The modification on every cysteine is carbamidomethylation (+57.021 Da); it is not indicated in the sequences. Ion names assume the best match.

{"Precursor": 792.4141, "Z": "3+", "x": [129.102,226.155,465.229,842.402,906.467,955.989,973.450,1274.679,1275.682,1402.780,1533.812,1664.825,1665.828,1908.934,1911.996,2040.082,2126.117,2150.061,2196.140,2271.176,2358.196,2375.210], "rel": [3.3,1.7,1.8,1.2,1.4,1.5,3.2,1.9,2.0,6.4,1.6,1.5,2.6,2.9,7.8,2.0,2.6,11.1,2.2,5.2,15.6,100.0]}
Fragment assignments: 465.23 y5, 842.40 y8, 973.45 y9, 1664.83 y15, 2150.06 y19, 226.16 b2, 1274.68 b11, 1402.78 b12, 1533.81 b13, 906.47 b15(2+), 955.99 b16(2+), 2126.12 b18, 2196.14 b19-17, 2375.21 precursor, 1275.68 b11 isotope, 1665.83 y15 isotope
Candidate sequences:
- PKNKKDAKSNYKMMFVKSSGS [0.90]
Modified residues: none
Formula: C103H171N29O31S2
Theoretical neutral mass: 2374.2137 Da
Error: +2.8 ppm
Share of listed intensity explained: 79%
Bonds covered: 8 of 20
Protein: Small acidic protein (SMAP, O00193)
Protein positions: 163-183
Observed mass: 2374.220 Da
Residues whose order the peaks leave open: P1-K2, N3-D6, A7-Y11, M14-F15, K17-S18, S19-S21

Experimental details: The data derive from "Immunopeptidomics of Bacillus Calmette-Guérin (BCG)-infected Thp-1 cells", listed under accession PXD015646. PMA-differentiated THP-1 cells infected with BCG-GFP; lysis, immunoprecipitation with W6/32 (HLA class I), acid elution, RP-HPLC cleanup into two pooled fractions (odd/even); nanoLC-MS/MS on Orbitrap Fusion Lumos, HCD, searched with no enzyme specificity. Recorded for this sample: organism: Homo sapiens infected with Mycobacterium bovis BCG; strain: THP-1; material: macrophage-like cells (PMA-differentiated); treatment: infection with BCG-GFP; extract: HLA class I-bound peptides (W6/32 immunoprecipitation); fraction: pooled odd HPLC fractions. Peptides analyzed as is, no protease digest. Mass spectrometer: Orbitrap Fusion Lumos.